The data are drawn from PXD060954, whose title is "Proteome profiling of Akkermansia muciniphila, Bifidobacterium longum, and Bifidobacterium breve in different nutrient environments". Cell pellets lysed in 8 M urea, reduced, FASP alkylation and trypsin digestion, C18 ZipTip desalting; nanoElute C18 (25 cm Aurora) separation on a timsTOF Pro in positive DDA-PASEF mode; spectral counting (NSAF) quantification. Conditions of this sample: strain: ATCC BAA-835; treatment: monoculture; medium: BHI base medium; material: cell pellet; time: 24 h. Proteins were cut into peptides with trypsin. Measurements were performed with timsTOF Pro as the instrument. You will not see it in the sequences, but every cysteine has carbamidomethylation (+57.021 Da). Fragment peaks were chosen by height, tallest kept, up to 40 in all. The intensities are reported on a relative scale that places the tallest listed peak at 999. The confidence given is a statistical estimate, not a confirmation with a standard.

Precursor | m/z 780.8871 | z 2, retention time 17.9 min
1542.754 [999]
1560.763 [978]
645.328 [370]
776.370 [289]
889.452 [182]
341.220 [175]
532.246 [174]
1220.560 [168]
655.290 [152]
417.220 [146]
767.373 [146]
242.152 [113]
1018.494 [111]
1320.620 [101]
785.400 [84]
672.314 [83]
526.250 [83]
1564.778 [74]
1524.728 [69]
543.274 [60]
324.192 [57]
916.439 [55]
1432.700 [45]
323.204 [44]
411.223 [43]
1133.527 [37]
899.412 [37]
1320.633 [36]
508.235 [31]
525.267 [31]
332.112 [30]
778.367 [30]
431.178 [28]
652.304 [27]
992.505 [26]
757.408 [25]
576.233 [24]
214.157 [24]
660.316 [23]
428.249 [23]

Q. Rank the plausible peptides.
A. QLVSDELMLDGNAR (confidence 0.99)

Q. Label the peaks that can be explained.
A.
214.157,a2
242.152,b2
323.204,b3-H2O
324.192,b3-NH3
341.220,b3
411.223,b4-NH3
417.220,y4
428.249,b4
431.178,int(VSDE)
525.267,b5-H2O
526.250,b5-NH3
532.246,y5
543.274,b5
645.328,y6
655.290,b6-NH3
660.316,y12^2+
672.314,b6
757.408,a7
776.370,y7
785.400,b7
889.452,y8
899.412,b8-NH3
916.439,b8
1018.494,y9
1133.527,y10
1220.560,y11
1432.700,y13
1560.763,precursor

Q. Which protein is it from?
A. Glutamate decarboxylase (Amuc_0372, B2UN99), residues 44 to 57.

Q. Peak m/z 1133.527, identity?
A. The peak at m/z 1133.527 belongs to y10, i.e. the last 10 residues (DELMLDGNAR), charge 1+.

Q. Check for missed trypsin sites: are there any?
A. Zero.

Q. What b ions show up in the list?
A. b2, b3, b4, b5, b6, b7 and b8.